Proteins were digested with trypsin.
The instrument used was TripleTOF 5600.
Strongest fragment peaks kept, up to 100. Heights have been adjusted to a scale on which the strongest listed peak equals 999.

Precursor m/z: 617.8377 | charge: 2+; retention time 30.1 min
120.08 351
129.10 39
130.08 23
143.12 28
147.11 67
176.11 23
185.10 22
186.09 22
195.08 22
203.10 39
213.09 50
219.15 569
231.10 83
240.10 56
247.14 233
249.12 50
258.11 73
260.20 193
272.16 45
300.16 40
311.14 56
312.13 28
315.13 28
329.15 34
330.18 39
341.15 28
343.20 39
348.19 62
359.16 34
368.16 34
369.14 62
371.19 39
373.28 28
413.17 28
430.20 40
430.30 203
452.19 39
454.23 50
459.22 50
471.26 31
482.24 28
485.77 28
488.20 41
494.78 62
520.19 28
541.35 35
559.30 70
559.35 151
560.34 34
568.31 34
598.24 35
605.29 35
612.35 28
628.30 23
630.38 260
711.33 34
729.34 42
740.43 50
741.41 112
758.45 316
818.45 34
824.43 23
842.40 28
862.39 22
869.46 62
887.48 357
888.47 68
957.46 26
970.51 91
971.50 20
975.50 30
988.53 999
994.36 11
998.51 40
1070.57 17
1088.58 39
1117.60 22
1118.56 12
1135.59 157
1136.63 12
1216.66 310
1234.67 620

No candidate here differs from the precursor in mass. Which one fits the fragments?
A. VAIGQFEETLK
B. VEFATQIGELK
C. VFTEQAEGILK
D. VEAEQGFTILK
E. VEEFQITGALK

VFTEQAEGILK, candidate C. b and y ion matches: 5 for A, 6 for B, 17 for C, 7 for D and 5 for E.

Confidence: 0.99
Fragment assignments:
mz,ion
147.11,y1
260.20,y2
373.28,y3
430.30,y4
559.35,y5
630.38,y6
758.45,y7
887.48,y8
988.53,y9
494.78,y9++
1135.59,y10
568.31,y10++
247.14,b2
348.19,b3
605.29,b5
862.39,b8
1088.58,b10
130.08,y1-NH3
740.43,y7-H2O
741.41,y7-NH3
869.46,y8-H2O
970.51,y9-H2O
971.50,y9-NH3
485.77,y9-H2O++
1117.60,y10-H2O
1118.56,y10-NH3
559.30,y10-H2O++
330.18,b3-H2O
459.22,b4-H2O
957.46,b9-H2O
1070.57,b10-H2O
219.15,a2
1234.67,p
203.10,TE-CO internal
213.09,TE-H2O internal
231.10,TE internal
249.12,FT internal
341.15,TEQ-H2O internal
359.16,TEQ internal
120.08,immonium F